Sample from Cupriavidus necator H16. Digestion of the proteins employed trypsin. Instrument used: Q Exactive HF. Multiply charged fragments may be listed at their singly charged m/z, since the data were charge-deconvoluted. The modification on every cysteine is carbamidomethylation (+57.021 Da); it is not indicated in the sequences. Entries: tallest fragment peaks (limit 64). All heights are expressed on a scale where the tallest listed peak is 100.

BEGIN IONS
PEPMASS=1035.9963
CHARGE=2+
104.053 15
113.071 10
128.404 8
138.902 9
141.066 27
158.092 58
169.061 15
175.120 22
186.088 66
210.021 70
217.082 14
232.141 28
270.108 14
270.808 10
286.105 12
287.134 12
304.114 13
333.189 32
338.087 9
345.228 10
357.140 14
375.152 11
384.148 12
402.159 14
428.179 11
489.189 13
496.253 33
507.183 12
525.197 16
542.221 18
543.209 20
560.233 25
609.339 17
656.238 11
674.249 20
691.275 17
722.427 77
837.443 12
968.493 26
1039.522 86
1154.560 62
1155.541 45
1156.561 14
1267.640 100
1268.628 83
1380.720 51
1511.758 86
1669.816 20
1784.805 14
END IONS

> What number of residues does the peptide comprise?
19 amino acid residues.

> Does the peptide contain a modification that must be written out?
The answer is no.

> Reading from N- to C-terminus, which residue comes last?
It is arginine (R).

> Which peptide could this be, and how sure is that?
NATDSAMIIDAMDLLYTGR
Estimated probability: 0.99

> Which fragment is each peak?
| m/z | ion |
|---|---|
| 104.053 | immonium M |
| 158.092 | a2+ |
| 169.061 | b2-NH3+ |
| 175.120 | y1+ |
| 186.088 | b2+ |
| 217.082 | int TD |
| 232.141 | y2+ |
| 270.108 | b3-NH3+ |
| 286.105 | int TDS-H2O |
| 287.134 | b3+ |
| 304.114 | int TDS |
| 333.189 | y3+ |
| 375.152 | int ATDS |
| 384.148 | b4-H2O+ |
| 402.159 | b4+ |
| 489.189 | b5+ |
| 496.253 | y4+ |
| 542.221 | b6-H2O+ |
| 543.209 | b6-NH3+ |
| 560.233 | b6+ |
| 609.339 | y5+ |
| 674.249 | b7-NH3+ |
| 691.275 | b7+ |
| 722.427 | y6+ |
| 837.443 | y7+ |
| 968.493 | y8+ |
| 1039.522 | y9+ |
| 1154.560 | y10+ |
| 1267.640 | y11+ |
| 1380.720 | y12+ |
| 1511.758 | y13+ |
| 1669.816 | y15+ |

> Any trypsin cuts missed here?
The peptide contains none.